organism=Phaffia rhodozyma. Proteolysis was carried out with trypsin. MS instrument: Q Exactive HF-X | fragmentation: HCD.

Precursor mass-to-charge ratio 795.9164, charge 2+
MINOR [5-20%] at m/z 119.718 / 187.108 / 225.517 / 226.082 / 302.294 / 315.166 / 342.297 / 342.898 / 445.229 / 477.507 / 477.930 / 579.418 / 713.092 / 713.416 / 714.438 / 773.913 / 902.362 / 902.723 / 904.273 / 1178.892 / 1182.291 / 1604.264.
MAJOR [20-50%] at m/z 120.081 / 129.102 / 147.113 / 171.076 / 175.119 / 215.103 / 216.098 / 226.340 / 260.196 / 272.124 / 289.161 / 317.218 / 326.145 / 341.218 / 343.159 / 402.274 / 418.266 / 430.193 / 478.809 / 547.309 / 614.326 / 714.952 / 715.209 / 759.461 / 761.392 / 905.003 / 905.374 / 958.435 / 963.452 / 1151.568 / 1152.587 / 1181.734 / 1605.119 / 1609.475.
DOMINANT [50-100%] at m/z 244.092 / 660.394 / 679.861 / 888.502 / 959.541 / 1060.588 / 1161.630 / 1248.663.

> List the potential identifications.
#1 VDQSTTAEVLETGIK, 0.99

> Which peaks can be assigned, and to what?
y8 888.502 | y9 959.541 | y11 1161.630 | y10 1060.588 | y12 1248.663 | y6 660.394 | int(DQ) 244.092 | y13-18^2 679.861 | y4 418.266 | y7 759.461 | y3 317.218 | b3 343.159 | y1 147.113 | b2 215.103 | y5 547.309 | y1-18 129.102 | int(QS) 216.098 | y2 260.196 | b4 430.193 | a3 315.166 | a2 187.108

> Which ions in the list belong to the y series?
y1, y2, y3, y4, y5, y6, y7, y8, y9, y10, y11 and y12.